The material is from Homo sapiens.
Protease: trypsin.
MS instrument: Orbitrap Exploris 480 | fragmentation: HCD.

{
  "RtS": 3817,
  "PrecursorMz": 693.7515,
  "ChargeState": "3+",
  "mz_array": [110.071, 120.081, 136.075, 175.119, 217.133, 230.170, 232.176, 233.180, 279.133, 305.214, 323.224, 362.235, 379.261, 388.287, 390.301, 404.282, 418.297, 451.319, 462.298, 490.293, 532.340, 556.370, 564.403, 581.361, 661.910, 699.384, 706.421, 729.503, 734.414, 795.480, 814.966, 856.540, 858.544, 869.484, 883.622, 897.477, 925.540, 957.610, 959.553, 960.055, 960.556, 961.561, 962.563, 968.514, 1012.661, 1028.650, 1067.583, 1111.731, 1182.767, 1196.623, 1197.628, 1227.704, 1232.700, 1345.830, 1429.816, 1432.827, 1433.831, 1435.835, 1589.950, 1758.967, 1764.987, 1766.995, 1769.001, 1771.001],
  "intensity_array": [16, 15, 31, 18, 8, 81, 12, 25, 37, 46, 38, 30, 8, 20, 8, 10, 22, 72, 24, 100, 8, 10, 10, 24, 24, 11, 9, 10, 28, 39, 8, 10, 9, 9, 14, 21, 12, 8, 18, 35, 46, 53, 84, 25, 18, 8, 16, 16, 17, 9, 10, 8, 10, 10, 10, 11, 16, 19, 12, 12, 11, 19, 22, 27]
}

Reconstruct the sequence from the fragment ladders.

The precursor ion at m/z 693.7515 carries charge 3+, so its neutral mass is 2078.233 Da.

y-ion series, C-terminus onward, starting at 19.018 (water plus a proton):
y1 451.319: +432.301 = K(+304.21)
y2 883.622: +432.303 = K(+304.21)
y3 1012.661: +129.039 = E
y4 1111.731: +99.070 = V
y5 1182.767: +71.036 = A
y6 1345.830: +163.063 = Y
y8 1589.950: +244.120 = a gap (could be F + P, or L/I + M, in either order)
From the last y ion to the whole peptide (MH+): 489.29 = a gap (could be A + N, or G + Q, after taking off the terminal +304.21, in either order)

b series | from N-terminus | start H+ (1.007):
b1 362.235: +361.228 = G with the terminal +304.21
b2 490.293: +128.058 = Q
b4 734.414: +244.121 = a gap (could be F + P, or L/I + M, in either order)
b5 897.477: +163.063 = Y
b6 968.514: +71.037 = A
b7 1067.583: +99.069 = V
b8 1196.623: +129.040 = E
Spacing between the final b ion and MH+ minus water: 864.61 = a gap consistent with K(+304.21) + K(+304.21)

The steps fix (+304.21)-GQ{244.121}YAVEK(+304.21)K(+304.21), where a mass stands for residues that they leave open.

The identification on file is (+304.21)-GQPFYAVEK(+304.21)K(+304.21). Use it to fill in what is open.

- PF: calculated 244.121, observed 244.121
Peptide mass: 2078.235 Da (calculated).

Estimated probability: 99%
Identified fragments: 120.08 immonium F, 136.08 immonium Y, 305.21 cleaved tag, 362.24 b1, 451.32 y1, 462.30 a2, 490.29 b2, 556.37 y4^2, 706.42 a4, 734.41 b4, 795.48 y8^2, 814.97 b9^2, 869.48 a5, 883.62 y2, 897.48 b5, 968.51 b6, 1012.66 y3, 1067.58 b7, 1111.73 y4, 1182.77 y5, 1196.62 b8, 1197.63 b8 iso1, 1345.83 y6, 1589.95 y8